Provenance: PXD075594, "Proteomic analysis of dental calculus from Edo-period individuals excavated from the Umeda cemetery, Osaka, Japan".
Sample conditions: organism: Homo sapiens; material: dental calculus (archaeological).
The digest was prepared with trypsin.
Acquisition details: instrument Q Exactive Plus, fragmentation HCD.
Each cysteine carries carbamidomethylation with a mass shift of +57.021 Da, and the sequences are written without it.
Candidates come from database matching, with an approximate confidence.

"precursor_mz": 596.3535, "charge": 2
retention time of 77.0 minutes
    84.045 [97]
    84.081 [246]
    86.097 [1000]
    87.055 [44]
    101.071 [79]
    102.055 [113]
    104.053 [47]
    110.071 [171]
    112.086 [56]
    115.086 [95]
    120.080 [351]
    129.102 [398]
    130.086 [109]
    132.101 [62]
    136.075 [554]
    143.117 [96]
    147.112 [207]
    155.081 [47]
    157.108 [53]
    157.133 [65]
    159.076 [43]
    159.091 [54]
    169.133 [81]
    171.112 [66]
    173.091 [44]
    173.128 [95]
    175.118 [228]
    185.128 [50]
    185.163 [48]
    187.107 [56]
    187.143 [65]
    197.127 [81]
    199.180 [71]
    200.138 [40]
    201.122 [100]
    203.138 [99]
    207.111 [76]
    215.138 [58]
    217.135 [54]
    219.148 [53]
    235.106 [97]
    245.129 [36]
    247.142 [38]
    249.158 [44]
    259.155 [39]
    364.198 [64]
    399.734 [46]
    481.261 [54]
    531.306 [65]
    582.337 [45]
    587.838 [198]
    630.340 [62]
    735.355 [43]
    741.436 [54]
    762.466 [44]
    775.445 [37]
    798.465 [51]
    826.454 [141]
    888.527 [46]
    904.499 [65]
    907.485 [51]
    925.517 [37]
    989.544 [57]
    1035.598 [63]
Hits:
* RFINPIYIR (almost certain)
Monoisotopic mass: 1190.6924 Da; Explained intensity: 41%; Cleavages seen: 7 of 8; Residues whose order the peaks leave open: P5-I6
Peak annotations: 175.118: y1, 775.445: y6, 888.527: y7, 1035.598: y8, 531.306: b4, 741.436: b6, 904.499: b7, 157.108: y1-H2O, 587.838: parent-NH3 2+, 86.097: L/I immonium, 87.055: N immonium, 112.086: R-NH3 immonium, 120.080: F immonium, 136.075: Y immonium